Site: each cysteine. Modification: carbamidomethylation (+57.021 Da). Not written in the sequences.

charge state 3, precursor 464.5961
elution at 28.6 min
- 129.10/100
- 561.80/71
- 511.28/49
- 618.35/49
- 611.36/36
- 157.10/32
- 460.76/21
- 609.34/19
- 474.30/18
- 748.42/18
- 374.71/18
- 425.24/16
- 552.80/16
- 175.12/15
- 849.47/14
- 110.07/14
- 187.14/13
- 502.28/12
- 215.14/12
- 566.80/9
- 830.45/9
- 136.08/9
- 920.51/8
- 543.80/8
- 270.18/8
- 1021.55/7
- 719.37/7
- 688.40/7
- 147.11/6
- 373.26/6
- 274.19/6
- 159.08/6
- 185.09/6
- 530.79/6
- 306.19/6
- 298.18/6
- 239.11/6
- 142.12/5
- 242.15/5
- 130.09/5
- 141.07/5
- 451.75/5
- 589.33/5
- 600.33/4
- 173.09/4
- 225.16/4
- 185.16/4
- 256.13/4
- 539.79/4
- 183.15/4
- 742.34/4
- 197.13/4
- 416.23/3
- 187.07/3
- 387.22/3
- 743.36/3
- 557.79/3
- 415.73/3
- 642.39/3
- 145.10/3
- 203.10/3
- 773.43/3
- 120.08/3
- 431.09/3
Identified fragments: 175.12 y1, 274.19 y2, 373.26 y3, 474.30 y4, 611.36 y5, 306.19 y5++, 748.42 y6, 374.71 y6++, 849.47 y7, 425.24 y7++, 920.51 y8, 460.76 y8++, 1021.55 y9, 511.28 y9++, 561.80 y10++, 618.35 y11++, 157.10 b2, 270.18 b3, 609.34 b12++, 416.23 y7-H2O++, 451.75 y8-H2O++, 502.28 y9-H2O++, 552.80 y10-H2O++, 600.33 b12-H2O++, 129.10 a2, 145.10 internal TA-CO, 173.09 internal TA, 185.09 internal TT-H2O, 187.14 internal LT-CO, 197.13 internal LT-H2O, 203.10 internal TT, 215.14 internal LT, 239.11 internal TH, 110.07 imm(H)
Interpretation: GVLTTATHHTVVR
Chance of being right: 0.99
Calculated monoisotopic mass: 1390.7681 Da | Precursor mass error: -1.2 ppm | Cleavages seen: 11 of 12 | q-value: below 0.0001 | Protein: ornithine aminotransferase (rocD, A0ABX6EFV4) | Location: 357-369 | Observed mass: 1390.766 Da | Order taken from the database: G1-V2

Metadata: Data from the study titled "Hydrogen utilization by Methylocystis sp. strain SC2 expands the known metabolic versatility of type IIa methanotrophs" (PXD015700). The biological material was derived from Methylocystis hydrogenophila. Recorded for this sample: strain: SC2; material: cells. The peptides come from proteins digested with trypsin. Instrument: Q Exactive.